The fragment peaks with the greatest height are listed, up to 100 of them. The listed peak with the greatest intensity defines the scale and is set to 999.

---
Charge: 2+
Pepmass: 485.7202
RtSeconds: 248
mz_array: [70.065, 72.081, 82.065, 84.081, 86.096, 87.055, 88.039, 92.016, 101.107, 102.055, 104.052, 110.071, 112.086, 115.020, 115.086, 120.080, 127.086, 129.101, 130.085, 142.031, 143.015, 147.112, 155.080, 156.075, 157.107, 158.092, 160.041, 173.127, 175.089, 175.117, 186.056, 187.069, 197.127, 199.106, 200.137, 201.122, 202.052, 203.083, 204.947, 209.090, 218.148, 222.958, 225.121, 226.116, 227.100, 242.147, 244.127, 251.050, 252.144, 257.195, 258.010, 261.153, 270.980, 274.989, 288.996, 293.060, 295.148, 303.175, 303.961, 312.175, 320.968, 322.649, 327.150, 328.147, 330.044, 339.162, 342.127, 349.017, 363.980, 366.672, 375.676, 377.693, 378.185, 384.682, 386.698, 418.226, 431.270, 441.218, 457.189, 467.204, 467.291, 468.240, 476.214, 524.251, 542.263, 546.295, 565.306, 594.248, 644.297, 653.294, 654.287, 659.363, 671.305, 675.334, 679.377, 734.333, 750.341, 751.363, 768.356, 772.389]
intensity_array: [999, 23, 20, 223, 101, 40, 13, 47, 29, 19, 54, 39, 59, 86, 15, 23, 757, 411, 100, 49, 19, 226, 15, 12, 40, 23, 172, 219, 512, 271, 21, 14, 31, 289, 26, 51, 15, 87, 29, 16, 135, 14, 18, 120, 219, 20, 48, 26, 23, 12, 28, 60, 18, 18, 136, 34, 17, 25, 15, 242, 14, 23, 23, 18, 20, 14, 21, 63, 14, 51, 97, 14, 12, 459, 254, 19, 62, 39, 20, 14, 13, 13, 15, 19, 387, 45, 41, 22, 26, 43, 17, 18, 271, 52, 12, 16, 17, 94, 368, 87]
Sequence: AMPETEHR [99%]
Modifications: none | Theoretical neutral mass: 969.4338 Da | Bonds covered: 6 of 7 | From protein: Response regulatory domain-containing protein (NITMOv2_1168, A0A0K2G9R1) | Position in protein: 20-27 | Organism: Nitrospira moscoviensis
Interpreted peaks: immonium P 70.065, immonium E 102.055, immonium M 104.052, immonium H 110.071, immonium R-NH3 112.086, y(1)-H2O 157.107, y(1)-NH3 158.092, a(2) 175.089, y(1) 175.117, int(PE-CO) 199.106, b(2) 203.083, int(PE-H2O) 209.090, int(PE) 227.100, y(2)-NH3 295.148, y(2) 312.175, y(5)-H2O 2+ 327.150, int(PET) 328.147, y(6)-H2O 2+ 375.676, y(6) 2+ 384.682, y(3) 441.218, int(PETE) 457.189, y(4)-H2O 524.251, y(4) 542.263, int(PETEH) 594.248, y(5)-H2O 653.294, y(5) 671.305, y(6)-H2O 750.341, y(6) 768.356

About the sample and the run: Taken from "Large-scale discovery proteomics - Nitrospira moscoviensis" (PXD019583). Sample source (organism): Nitrospira moscoviensis. Sample conditions: run type: fraction series; strain: M-1; genome: NZ_CP011801.1; material: cells; medium: NOB mineral salts medium with nitrite; setting: membrane bioreactor, steady state; extract: soluble protein fraction, high pH reversed-phase fractionated; fraction: high pH fraction 1. The digest was prepared with trypsin. Data acquired on Q Exactive.